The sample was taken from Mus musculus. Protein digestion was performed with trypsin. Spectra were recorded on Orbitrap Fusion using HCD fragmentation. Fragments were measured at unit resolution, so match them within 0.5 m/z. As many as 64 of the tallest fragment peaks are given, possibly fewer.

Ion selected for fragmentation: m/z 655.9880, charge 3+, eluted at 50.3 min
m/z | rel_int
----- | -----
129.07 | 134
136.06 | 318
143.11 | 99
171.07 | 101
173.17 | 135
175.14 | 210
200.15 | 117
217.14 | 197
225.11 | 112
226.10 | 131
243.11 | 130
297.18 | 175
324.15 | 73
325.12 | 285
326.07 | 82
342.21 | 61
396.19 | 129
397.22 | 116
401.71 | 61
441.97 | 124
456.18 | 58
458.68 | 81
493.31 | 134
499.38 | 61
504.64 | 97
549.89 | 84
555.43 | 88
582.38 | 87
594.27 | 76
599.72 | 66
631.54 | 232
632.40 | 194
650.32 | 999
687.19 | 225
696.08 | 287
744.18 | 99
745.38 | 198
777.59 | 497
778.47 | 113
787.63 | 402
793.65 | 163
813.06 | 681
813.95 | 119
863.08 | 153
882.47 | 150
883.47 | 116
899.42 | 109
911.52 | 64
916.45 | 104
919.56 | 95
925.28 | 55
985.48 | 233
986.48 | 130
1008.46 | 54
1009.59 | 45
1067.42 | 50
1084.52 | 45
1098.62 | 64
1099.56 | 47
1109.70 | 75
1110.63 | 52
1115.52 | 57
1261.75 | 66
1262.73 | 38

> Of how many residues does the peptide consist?
16 amino acid residues.

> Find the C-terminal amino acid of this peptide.
Arginine, i.e. R.

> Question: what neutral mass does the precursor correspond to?
Mass (neutral) 1964.942 Da, computed as (m/z − 1.00728) × 3.

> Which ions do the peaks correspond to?
y1 +R = 175.14, y6 = 745.38, y7 +H = 882.47, y7++ = 441.97, y8 +C = 985.48, y8++ = 493.31, y9 +L = 1098.62, y9++ = 549.89, y10 +Y = 1261.75, y10++ = 631.54, y11++ +E = 696.08, y12++ +Y = 777.59, y13++ +A = 813.06, y15++ +NV = 919.56, b2 +QN = 243.11, b3 +V = 342.21, b9 = 1084.52, b2-H2O = 225.11, b2-NH3 = 226.10, b3-H2O = 324.15, b3-NH3 = 325.12, b4-NH3 = 396.19, b9-NH3 = 1067.42, prec-H2O+++ = 650.32, immonium Y = 136.06, y8 13C = 986.48, y9 13C = 1099.56, y10 13C = 1262.73

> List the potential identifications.
#1 QNVAYEYLCHLEEAKR [secure, 99%]